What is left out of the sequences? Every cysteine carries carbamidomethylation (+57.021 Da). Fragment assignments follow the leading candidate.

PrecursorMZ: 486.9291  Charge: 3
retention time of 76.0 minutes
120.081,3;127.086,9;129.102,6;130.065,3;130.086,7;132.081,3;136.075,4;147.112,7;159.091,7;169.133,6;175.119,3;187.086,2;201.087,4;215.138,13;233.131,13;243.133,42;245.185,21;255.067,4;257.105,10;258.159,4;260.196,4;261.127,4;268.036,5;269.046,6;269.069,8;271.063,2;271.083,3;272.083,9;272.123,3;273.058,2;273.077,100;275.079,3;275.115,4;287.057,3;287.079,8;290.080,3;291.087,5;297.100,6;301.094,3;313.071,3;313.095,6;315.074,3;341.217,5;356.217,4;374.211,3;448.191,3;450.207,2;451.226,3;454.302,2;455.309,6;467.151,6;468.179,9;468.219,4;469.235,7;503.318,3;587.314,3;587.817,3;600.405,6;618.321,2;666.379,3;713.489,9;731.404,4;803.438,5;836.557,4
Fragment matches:
y1 +K 147.112
y2 +L 260.196
y5 +VSG 503.318
y6 +Y 666.379
y7 +H 803.438
y11²⁺ 587.314
y1-H2O 129.102
y1-NH3 130.086
b4-H2O 468.219
a2 258.159
imm(Y) 136.075
imm(W) 159.091
y11²⁺+i 587.817
Proposed sequence: VWAEAVHYVSGLK
P(correct): 90%
Elemental formula: C69H103N17O18 | Calculated mass: 1457.7667 Da | Error: -0.8 ppm | Share of listed intensity explained: 13% | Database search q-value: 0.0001 | Protein match: Inhibitor of nuclear factor kappa-B kinase subunit alpha (CHUK, O15111) | Organism: Homo sapiens | Residues whose order the peaks leave open: V1-W2, A3-V6, V9-G11

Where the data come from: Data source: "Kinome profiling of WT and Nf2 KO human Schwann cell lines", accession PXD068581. Biological source: Homo sapiens. The sample: strain: hTERT ipn02.3 2lambda Schwann cell line; material: cultured Schwann cells; genotype: NF2 knockout; clone: NF2 knockout clone 3; medium: DMEM with 10% fetal bovine serum; extract: multiplexed kinase inhibitor bead (MIB) enrichment. Proteolysis was carried out with trypsin. Fragmentation: HCD; instrument: Q Exactive HF.